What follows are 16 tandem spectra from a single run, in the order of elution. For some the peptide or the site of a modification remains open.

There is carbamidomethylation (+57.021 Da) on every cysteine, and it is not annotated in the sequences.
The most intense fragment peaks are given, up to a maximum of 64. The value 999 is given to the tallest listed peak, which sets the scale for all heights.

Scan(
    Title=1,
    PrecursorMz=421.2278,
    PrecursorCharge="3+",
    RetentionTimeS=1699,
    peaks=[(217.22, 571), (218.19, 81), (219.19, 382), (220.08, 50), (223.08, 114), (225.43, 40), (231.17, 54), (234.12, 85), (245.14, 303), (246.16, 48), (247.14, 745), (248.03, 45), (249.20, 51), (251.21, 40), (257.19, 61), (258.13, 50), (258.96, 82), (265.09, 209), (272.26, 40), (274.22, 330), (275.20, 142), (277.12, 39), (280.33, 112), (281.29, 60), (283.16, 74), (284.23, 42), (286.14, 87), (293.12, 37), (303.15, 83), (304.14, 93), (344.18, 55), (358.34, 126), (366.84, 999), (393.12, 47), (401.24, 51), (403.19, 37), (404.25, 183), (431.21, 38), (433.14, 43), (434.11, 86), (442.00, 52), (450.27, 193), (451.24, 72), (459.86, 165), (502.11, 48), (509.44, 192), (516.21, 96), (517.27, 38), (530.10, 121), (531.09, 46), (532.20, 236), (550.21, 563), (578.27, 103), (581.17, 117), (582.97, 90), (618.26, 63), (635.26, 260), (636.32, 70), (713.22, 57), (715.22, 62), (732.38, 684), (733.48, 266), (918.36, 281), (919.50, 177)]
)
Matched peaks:
y2+	303.15
y3+	450.27
y4+	578.27
y5+	635.26
y6+	732.38
y6++	366.84
y7++	431.21
y8+	918.36
y8++	459.86
y9++	509.44
y10++	582.97
b2+	245.14
b3+	344.18
b4+	401.24
b5+	530.10
y2-NH3+	286.14
y3-NH3+	433.14
y5-NH3+	618.26
y3+ iso1	451.24
b5+ iso1	531.09
y5+ iso1	636.32
y6+ iso1	733.48
y8+ iso1	919.50
Peptide: PFVGEPGQFKR [secure]
Monoisotopic mass: 1260.6615 Da
Protein match: Phosphopentomutase (drm, P46353)
Protein's organism: Bacillus subtilis

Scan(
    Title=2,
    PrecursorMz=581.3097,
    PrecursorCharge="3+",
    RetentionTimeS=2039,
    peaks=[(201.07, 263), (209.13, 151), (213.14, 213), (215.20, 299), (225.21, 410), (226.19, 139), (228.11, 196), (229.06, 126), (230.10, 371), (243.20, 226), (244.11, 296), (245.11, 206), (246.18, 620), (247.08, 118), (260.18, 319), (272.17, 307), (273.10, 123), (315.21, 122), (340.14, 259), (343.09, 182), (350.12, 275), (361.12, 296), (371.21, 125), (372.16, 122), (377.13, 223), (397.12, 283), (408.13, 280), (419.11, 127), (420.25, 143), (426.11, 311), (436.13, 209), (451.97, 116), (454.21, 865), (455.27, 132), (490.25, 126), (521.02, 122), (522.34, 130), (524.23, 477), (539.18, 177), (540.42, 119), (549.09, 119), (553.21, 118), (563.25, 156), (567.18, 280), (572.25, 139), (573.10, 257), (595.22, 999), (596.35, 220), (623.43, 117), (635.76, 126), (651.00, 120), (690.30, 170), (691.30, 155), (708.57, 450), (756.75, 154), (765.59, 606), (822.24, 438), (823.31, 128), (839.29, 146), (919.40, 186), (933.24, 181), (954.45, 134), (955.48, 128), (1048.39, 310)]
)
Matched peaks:
y2+	260.18
y7+	839.29
y7++	420.25
y8+	954.45
y11++	651.00
y12++	708.57
y13++	765.59
y14++	822.24
b2+	213.14
b9++	521.02
y2-NH3+	243.20
y3-H2O+	371.21
b5-NH3+	572.25
Peptide: VLNDFAKN[Deamidated]HEALEIK [secure]
Monoisotopic mass: 1740.9046 Da
Protein match: Large ribosomal subunit protein uL10 (rplJ, P42923)
Protein's organism: Bacillus subtilis

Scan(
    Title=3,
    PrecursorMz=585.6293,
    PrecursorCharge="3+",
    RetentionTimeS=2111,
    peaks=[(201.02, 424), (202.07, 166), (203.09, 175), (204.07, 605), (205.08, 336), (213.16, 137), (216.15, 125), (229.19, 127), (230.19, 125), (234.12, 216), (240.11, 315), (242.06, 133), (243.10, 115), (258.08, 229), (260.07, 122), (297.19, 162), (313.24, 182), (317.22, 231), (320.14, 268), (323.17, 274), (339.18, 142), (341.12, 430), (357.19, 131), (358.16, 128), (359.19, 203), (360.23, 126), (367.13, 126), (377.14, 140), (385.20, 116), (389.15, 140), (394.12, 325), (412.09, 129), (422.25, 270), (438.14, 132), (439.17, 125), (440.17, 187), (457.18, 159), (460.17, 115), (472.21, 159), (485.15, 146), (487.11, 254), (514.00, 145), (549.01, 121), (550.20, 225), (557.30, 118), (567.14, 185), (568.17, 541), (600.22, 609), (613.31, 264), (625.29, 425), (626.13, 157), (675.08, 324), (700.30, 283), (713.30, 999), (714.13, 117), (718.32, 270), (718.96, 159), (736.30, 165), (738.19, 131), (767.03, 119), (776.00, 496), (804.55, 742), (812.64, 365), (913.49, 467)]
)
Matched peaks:
y2+	204.07
y3+	317.22
y7+	613.31
y8+	700.30
y13++	625.29
y14++	675.08
y15++	718.32
y16++	776.00
y17++	804.55
b3+	320.14
b4-H2O+	389.15
Peptide: FGDSVTT[Dehydrated]DHISPAGAIGK [outside chance]; FGDSVT[Dehydrated]TDHISPAGAIGK [outside chance]; FGDSVTTD[Dehydrated]HISPAGAIGK [outside chance]
These differ only in where the modification sits.
Protein match: Aconitate hydratase A (citB, P09339)
Protein's organism: Bacillus subtilis

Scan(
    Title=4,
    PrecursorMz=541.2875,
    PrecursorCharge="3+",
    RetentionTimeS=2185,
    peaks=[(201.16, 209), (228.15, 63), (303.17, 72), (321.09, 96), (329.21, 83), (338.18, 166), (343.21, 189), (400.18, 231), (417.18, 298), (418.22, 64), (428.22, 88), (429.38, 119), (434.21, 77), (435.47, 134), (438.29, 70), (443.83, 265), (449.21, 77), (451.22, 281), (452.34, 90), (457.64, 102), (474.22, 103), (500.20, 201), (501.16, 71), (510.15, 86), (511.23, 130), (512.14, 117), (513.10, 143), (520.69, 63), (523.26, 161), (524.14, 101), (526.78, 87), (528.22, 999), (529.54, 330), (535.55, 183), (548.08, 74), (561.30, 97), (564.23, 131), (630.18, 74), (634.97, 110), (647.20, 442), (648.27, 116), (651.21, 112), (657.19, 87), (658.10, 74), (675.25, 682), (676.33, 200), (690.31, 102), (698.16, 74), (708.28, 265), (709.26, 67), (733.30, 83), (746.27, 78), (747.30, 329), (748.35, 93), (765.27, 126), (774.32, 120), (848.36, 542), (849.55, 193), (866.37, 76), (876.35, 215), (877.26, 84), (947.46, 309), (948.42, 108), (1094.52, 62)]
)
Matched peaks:
y3+	451.22
y4+	564.23
y5+	651.21
y6+	708.28
y7+	765.27
y8+	848.36
y9+	947.46
y9++	474.22
y10+	1094.52
y10++	548.08
y14++	733.30
b2+	228.15
b3+	343.21
b4+	400.18
b5+	528.22
b6+	675.25
b7+	774.32
b8++	429.38
b9++	457.64
b11++	529.54
y2-NH3+	321.09
y3-NH3+	434.21
y6-H2O+	690.31
b5-H2O+	510.15
b6-H2O+	657.19
b11-H2O++	520.69
a5+	500.20
y2+ or b6++	338.18
precursor-H2O+++	535.55
y3+ iso1	452.34
b6+ iso1	676.33
y6+ iso1	709.26
y8+ iso1	849.55
y9+ iso1	948.42
Peptide: RADGQFVT[Dehydrated]GGSILYR [probable]
Monoisotopic mass: 1620.8372 Da
Protein match: Large ribosomal subunit protein bL27 (rpmA, P05657)
Protein's organism: Bacillus subtilis

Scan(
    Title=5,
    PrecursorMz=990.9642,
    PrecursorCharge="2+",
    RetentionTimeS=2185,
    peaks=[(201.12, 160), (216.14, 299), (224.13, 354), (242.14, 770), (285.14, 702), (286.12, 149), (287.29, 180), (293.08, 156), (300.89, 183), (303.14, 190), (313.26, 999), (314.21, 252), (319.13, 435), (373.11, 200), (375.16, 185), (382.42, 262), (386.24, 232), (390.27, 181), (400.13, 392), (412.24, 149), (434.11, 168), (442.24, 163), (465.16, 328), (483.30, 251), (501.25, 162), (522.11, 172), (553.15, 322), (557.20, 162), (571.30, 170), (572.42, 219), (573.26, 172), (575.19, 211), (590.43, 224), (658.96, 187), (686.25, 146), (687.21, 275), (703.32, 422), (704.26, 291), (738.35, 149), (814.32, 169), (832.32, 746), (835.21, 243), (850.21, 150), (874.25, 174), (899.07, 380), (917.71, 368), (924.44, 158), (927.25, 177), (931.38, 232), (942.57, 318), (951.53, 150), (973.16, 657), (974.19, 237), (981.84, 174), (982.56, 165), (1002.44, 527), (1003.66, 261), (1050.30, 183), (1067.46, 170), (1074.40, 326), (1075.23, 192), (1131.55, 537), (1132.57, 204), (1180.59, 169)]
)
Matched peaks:
y3+	319.13
y4+	434.11
y6+	703.32
y7+	832.32
y8+	931.38
y9+	1002.44
y10+	1131.55
y17++	899.07
y18++	942.57
b3+	242.14
b4+	313.26
b5+	400.13
b6+	501.25
b8+	687.21
b9+	850.21
b11+	1050.30
y6-NH3+	686.25
y7-H2O+	814.32
b3-H2O+	224.13
a4+	285.14
precursor-H2O++	981.84
y10+ iso1	1132.57
Peptide: PSGASTGEYEAVELRDGDK [secure]
Monoisotopic mass: 1979.9072 Da
Protein match: Enolase (eno, P37869)
Protein's organism: Bacillus subtilis

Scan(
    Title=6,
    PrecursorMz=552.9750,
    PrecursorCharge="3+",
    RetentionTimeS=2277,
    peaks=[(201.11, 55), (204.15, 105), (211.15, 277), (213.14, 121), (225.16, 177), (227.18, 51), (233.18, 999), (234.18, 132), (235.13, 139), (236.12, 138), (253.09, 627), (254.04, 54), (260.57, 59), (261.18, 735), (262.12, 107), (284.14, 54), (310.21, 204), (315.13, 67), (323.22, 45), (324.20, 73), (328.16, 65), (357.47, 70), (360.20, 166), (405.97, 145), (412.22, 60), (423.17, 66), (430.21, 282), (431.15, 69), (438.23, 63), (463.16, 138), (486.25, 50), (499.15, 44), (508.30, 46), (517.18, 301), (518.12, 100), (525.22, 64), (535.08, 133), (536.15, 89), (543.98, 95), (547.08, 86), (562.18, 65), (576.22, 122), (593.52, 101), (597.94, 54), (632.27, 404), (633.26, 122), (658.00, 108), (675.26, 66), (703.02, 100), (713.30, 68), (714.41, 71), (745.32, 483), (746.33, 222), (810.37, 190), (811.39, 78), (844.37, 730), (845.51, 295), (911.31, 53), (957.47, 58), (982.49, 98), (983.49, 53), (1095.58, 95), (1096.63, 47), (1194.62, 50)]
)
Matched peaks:
y6+	576.22
y7+	713.30
y8+	810.37
y9+	911.31
y10+	982.49
y11+	1095.58
y14++	703.02
b2+	253.09
b5+	562.18
b6+	675.26
y8++ or y4+	405.97
y5+ or b4+	463.16
precursor-H2O+++	547.08
y8+ iso1	811.39
y10+ iso1	983.49
y11+ iso1	1096.63
Peptide: DHPLVIATPHLGASTK [secure]
Monoisotopic mass: 1655.8995 Da
Protein match: D-3-phosphoglycerate dehydrogenase (serA, P35136)
Protein's organism: Bacillus subtilis

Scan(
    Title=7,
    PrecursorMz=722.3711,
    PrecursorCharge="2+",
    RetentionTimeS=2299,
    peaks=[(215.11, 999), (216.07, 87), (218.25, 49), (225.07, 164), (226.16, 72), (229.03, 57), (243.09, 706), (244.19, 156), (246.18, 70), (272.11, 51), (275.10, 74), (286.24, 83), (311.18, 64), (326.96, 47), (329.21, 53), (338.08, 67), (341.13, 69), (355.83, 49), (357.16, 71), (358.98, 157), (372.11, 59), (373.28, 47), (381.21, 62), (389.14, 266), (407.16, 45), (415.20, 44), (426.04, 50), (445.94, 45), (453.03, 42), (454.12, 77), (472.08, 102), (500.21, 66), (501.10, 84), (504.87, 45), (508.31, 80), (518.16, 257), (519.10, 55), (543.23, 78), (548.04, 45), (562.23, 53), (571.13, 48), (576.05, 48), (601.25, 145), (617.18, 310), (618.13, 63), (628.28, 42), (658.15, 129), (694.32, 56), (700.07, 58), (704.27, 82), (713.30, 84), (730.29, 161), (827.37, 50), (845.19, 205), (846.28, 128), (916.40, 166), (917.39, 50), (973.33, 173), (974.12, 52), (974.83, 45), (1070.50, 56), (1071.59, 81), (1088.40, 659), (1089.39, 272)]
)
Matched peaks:
y3+	275.10
y4+	389.14
y5+	518.16
y6+	617.18
y7+	730.29
y8+	845.19
y9+	916.40
y10+	973.33
y11+	1088.40
y12++	601.25
b2+	243.09
y4-NH3+	372.11
y5-NH3+	501.10
y11-H2O+	1070.50
b2-H2O+	225.07
b3-H2O+	338.08
b4-H2O+	453.03
b4-NH3+	454.12
a2+	215.11
a6+	571.13
y5+ iso1	519.10
y6+ iso1	618.13
y8+ iso1	846.28
y9+ iso1	917.39
y11+ iso1	1089.39
Peptide: ELLN[Deamidated]GADLVENGAK [secure]
Monoisotopic mass: 1442.7253 Da
Protein match: Protein translocase subunit SecDF (secDF, O32047)
Protein's organism: Bacillus subtilis

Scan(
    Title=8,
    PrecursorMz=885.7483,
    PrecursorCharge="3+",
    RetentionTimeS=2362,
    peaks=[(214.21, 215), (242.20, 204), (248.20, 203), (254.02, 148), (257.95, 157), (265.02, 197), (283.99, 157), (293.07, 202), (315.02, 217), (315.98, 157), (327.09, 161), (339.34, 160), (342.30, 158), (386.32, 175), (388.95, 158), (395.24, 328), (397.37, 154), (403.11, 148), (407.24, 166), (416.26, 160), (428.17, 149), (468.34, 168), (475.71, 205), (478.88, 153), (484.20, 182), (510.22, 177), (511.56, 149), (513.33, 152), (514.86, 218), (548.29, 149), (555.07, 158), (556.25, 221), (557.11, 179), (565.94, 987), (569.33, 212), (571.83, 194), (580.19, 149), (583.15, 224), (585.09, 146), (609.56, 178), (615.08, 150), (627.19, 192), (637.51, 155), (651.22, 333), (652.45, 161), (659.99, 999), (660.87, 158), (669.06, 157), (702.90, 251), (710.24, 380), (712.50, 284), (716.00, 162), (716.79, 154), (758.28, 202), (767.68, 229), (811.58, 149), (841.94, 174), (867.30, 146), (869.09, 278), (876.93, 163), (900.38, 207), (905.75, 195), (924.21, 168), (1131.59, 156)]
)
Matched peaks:
y2+	248.20
y3+	395.24
y4+	510.22
y6+	710.24
b2+	293.07
b7+	900.38
b9++	565.94
b11++	659.99
b15++	867.30
b16++	924.21
b6++ or b3+	407.24
b11-H2O++ or b11-NH3++	651.22
Peptide: YENAK[Butyryl]HSDDMGITAENVTVDFTK [uncertain]

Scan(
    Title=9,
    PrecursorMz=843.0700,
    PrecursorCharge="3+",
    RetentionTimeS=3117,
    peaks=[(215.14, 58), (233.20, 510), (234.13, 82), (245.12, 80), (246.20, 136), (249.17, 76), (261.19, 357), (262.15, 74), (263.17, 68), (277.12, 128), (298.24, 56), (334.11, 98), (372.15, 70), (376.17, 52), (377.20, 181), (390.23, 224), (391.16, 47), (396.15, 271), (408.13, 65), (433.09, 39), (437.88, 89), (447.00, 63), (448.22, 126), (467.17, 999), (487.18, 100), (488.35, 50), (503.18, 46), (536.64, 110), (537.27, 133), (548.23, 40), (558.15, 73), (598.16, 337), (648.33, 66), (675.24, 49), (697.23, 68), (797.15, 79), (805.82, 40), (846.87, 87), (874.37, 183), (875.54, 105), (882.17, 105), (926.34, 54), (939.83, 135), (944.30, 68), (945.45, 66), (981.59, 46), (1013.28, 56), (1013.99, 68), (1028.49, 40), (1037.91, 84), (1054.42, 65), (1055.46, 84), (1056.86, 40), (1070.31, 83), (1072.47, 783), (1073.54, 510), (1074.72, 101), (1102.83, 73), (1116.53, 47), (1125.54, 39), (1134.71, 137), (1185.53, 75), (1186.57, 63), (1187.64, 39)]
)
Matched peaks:
y3+	377.20
y5+	648.33
y7+	874.37
y7++	437.88
y9+	1072.47
y10+	1185.53
y10+++	396.15
y14++	846.87
y15++	882.17
y16++	939.83
b2+	261.19
b3+	390.23
b4+	503.18
y9-H2O+	1054.42
y9-NH3+	1055.46
b3-H2O+	372.15
a2+	233.20
b3+ iso1	391.16
y7+ iso1	875.54
y9+ iso1	1073.54
y10+ iso1	1186.57
Peptide: IFELM[Oxidation]DAVDEYIPTPERDTEK [secure]
Monoisotopic mass: 2526.1836 Da
Protein match: Elongation factor Tu (tuf, P33166)
Protein's organism: Bacillus subtilis

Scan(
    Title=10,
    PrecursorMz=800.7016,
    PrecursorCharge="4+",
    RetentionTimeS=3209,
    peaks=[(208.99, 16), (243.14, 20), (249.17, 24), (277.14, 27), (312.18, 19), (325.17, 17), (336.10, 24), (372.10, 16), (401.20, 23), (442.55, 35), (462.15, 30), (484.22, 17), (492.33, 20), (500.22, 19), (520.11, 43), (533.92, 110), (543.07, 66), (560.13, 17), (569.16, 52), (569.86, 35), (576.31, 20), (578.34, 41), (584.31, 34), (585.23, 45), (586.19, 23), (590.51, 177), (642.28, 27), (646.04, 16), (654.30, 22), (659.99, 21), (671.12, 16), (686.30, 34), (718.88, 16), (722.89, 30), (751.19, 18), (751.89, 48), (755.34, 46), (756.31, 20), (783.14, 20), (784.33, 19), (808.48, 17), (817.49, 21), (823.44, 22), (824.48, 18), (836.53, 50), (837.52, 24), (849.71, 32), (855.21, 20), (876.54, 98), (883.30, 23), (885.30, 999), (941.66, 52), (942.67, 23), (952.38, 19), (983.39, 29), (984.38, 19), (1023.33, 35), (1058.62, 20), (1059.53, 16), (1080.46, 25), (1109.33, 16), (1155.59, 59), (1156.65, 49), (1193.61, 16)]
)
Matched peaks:
y3+	401.20
y6+	686.30
y7+	823.44
y9+	1080.46
y11++	654.30
y12++	722.89
y15++	836.53
y16++	885.30
y16+++	590.51
y17++	941.66
b5+	585.23
b6+	642.28
b7+	755.34
b9+	983.39
b9++	492.33
b11+	1155.59
b11++	578.34
b10-H2O++	533.92
b5+ iso1	586.19
b7+ iso1	756.31
b9+ iso1	984.38
b11+ iso1	1156.65
Peptide: VRLTN[Deamidated]GIEVTAYIPGIGHNLQEHSVVLIR [probable]
Monoisotopic mass: 3198.7513 Da
Protein match: Small ribosomal subunit protein uS12 (rpsL, P21472)
Protein's organism: Bacillus subtilis

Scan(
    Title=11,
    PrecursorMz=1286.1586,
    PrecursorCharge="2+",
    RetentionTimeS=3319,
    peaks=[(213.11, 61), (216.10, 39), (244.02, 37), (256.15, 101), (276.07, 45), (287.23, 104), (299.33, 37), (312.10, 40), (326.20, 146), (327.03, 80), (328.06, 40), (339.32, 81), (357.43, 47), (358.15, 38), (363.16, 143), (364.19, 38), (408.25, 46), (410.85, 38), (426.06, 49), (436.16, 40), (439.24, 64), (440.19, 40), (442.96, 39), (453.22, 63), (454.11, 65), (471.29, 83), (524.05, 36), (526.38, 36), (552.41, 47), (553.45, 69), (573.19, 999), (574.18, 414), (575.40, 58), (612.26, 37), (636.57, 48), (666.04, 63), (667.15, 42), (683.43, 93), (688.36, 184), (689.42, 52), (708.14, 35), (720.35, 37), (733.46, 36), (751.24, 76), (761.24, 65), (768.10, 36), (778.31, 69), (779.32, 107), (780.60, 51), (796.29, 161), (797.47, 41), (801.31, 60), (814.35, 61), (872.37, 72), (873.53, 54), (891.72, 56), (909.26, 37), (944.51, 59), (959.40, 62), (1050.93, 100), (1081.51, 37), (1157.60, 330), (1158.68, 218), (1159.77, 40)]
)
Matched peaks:
y2+	276.07
y3+	363.16
y5+	573.19
y6+	688.36
y7+	801.31
y8+	872.37
y9+	959.40
y11+	1157.60
y17++	944.51
y19++	1050.93
b3+	256.15
b5+	471.29
b7+	683.43
b8+	796.29
b4-H2O+	339.32
b5-H2O+	453.22
b8-H2O+	778.31
b8-NH3+	779.32
y3+ iso1	364.19
y5+ iso1	574.18
y6+ iso1	689.42
b8+ iso1	797.47
y11+ iso1	1158.68
Peptide: ALATNPDILLM[Oxidation]DEPTSALDPISTR selected as M+1 [secure]
Monoisotopic mass: 2569.2945 Da
Protein match: Phosphate import ATP-binding protein PstB 1 (pstB1, P46342)
Protein's organism: Bacillus subtilis

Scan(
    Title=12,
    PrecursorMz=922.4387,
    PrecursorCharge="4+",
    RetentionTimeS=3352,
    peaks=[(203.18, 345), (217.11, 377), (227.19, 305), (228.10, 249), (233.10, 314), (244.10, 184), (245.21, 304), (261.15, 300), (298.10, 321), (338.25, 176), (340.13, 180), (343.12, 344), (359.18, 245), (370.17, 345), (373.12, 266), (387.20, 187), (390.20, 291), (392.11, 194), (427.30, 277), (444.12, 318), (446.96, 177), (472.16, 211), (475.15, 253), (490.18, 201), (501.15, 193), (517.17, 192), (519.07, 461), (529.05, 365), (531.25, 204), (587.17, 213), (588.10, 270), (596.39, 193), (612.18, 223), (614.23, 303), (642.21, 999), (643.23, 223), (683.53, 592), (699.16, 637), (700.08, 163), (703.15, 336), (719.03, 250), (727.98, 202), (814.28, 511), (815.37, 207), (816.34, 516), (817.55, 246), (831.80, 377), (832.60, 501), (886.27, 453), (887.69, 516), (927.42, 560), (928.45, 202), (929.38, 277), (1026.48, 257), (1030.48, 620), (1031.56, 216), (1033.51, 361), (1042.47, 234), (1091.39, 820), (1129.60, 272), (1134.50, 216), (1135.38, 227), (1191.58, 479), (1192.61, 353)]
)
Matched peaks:
y3+	427.30
y5+	612.18
y6+	699.16
y7+	814.28
y8+	927.42
y9+	1026.48
y12++	683.53
y13++	719.03
y15++	831.80
y18++	1042.47
y19++	1091.39
y19+++	727.98
b3+	343.12
b5+	529.05
b6+	642.21
b7++	370.17
b8+	886.27
b9+	1033.51
b9++	517.17
b11+	1191.58
b11++	596.39
a5+	501.15
b10+ or y20++	1134.50
b6+ iso1	643.23
y6+ iso1	700.08
y7+ iso1	815.37
y8+ iso1	928.45
b11+ iso1	1192.61
Peptide: ARN[Deamidated]GEIPFFTGIDSPYEEPEAPELVLDSGQHDR [probable]
Monoisotopic mass: 3685.7172 Da
Protein match: Probable adenylyl-sulfate kinase (cysC, O34577)
Protein's organism: Bacillus subtilis

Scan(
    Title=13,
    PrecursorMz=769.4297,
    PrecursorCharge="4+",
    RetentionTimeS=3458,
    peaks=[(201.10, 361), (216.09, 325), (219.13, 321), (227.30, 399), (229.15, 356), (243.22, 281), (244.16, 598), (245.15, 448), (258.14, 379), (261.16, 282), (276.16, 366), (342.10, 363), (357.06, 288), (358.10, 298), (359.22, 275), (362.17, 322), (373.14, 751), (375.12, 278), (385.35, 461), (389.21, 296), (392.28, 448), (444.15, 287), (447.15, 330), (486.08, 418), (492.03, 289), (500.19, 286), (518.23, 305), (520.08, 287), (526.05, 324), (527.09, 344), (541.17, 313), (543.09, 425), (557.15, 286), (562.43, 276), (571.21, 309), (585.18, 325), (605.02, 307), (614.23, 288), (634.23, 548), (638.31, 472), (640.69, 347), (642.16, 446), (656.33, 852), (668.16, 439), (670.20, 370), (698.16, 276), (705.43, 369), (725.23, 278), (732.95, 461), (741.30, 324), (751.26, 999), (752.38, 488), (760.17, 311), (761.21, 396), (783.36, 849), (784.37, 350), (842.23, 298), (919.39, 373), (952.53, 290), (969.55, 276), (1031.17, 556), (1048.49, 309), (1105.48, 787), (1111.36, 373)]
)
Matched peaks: none made
Peptide: no reliable match

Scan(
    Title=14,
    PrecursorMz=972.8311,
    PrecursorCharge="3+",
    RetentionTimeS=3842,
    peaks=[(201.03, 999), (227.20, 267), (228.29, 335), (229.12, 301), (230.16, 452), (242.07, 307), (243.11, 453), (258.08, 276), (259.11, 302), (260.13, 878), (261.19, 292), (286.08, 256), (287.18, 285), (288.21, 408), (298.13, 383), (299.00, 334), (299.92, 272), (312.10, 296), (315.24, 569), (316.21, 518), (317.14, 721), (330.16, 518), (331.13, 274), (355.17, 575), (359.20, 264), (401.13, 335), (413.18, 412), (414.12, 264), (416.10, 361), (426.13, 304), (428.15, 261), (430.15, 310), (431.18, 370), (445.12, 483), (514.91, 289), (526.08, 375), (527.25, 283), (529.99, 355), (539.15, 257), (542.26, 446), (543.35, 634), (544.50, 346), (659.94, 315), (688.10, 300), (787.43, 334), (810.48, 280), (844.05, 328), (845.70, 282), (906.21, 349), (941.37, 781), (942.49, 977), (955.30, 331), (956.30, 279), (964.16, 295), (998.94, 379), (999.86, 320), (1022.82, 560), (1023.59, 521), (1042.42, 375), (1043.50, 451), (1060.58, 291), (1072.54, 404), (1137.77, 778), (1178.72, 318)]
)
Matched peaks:
y2+	260.13
y3+	359.20
y5++	287.18
y19++	1022.82
y20++	1072.54
b2+	201.03
b3+	330.16
b3-H2O+	312.10
y17++ or y25+++	906.21
Peptide: SLEEGQEVSFEIVEGNRGPQASN[Deamidated]VVKL [outside chance]; SLEEGQEVSFEIVEGNRGPQASNVVKL selected as M+1 [outside chance]

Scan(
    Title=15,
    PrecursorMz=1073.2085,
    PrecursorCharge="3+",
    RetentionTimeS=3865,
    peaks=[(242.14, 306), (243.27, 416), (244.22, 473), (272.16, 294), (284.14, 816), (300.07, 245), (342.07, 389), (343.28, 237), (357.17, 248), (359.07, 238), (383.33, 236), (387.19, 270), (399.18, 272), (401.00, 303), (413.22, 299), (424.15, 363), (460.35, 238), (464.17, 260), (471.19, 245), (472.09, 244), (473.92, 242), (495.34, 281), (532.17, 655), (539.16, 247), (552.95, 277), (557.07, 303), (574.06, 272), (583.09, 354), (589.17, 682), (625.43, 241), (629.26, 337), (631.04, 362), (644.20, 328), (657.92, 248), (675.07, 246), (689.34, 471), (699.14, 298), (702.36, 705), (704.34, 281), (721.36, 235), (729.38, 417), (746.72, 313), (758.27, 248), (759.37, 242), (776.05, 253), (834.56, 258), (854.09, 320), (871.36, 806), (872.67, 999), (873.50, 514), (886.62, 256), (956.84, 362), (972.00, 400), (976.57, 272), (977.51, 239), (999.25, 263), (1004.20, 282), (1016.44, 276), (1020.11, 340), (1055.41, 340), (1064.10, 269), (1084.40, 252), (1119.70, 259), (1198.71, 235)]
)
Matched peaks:
y6+	532.17
y7+	589.17
y8+	702.36
y10+	872.67
y12+	1084.40
b2+	244.22
y10+ iso1	873.50
Peptide: QDGQTYDVLQDVTGDIQQGAIVAVLGPSGSGK selected as M+1 [uncertain]; QDGQTYDVLQDVTGDIQQGALVAVLGPSGSGK selected as M+1 [uncertain]
Mass alone cannot separate the I and L versions.

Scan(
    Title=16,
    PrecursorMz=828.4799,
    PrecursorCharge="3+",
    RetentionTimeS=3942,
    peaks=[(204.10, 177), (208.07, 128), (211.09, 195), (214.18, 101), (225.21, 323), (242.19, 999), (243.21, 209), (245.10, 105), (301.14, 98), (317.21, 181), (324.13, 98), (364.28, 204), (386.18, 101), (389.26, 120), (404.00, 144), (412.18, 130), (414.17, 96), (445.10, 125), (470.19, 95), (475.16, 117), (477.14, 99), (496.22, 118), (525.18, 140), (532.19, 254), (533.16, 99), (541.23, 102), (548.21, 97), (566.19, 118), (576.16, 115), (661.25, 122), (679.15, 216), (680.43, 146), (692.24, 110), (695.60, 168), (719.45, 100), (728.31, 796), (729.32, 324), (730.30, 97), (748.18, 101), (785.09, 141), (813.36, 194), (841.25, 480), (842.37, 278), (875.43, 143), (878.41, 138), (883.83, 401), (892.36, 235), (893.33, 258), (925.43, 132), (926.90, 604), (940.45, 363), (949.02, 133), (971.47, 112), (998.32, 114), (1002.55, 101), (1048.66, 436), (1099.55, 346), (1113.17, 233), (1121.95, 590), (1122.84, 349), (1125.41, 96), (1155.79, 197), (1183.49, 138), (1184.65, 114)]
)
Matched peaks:
y2+	204.10
y3+	317.21
y4+	445.10
y5+	532.19
y7+	728.31
y8+	841.25
y11+	1183.49
y16++	883.83
y17++	940.45
y20++	1121.95
b2+	242.19
b3+	389.26
b15++	878.41
b16++	926.90
b9-H2O+	971.47
a2+	214.18
y13++ or y20+++	748.18
y5+ iso1	533.16
y7+ iso1	729.32
y8+ iso1	842.37
y11+ iso1	1184.65
Peptide: LQFTDILGTIK[Butyryl]NVEIPVSQLGK [favoured]

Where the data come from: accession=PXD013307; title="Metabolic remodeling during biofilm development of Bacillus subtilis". Organism(s): Bacillus subtilis subsp. subtilis NCIB 3610 = ATCC 6051 = DSM 10. Sample details: strain: NCIB 3610; material: pellicle biofilm cells; time: 32 h. Peptides were produced with trypsin as the protease. Acquired with HCD fragmentation. MS2 resolution: low (0.5 m/z tolerance).